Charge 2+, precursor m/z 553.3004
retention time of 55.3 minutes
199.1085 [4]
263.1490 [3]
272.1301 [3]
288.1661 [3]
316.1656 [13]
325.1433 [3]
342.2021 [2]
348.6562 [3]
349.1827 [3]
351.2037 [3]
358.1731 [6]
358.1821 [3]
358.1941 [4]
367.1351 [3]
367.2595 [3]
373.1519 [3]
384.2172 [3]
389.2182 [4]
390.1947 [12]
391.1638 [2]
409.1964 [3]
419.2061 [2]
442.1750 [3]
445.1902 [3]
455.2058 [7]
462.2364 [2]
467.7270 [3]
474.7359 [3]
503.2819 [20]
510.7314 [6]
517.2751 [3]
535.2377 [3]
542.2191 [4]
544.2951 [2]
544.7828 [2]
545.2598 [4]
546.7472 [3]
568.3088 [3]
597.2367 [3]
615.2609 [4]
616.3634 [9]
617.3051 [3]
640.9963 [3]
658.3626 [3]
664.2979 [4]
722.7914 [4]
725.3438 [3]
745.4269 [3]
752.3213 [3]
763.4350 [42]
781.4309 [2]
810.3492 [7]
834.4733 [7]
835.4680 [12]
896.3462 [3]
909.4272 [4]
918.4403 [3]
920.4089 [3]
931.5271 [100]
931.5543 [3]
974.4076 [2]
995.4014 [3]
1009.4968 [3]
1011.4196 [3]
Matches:
#1 SSPAFILDGAK - very high, 99%
Elemental formula: C50H80N12O16 | Calculated monoisotopic mass: 1104.5815 Da | Error: +4.3 ppm | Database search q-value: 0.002 | Precursor neutral mass: 1104.586 Da | Specificity: one end was not made by the enzyme | Residues the ladder does not order: D8-K11
Peak assignments:
mz,ion
316.1656,int PAF
342.2021,int ILD
390.1947,y4+
503.2819,y5+
544.2951,prec-H2O++
544.7828,prec-NH3++
616.3634,y6+
745.4269,y7-H2O+
763.4350,y7+
834.4733,y8+
931.5271,y9+

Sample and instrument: The sample was obtained from Flavobacterium johnsoniae. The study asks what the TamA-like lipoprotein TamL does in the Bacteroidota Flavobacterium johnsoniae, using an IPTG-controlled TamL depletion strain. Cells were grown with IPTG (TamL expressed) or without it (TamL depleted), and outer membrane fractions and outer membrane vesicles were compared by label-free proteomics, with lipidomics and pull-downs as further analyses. Conditions of this sample: medium: CYE medium. Peptides were generated by digestion with trypsin. The instrument was timsTOF Pro.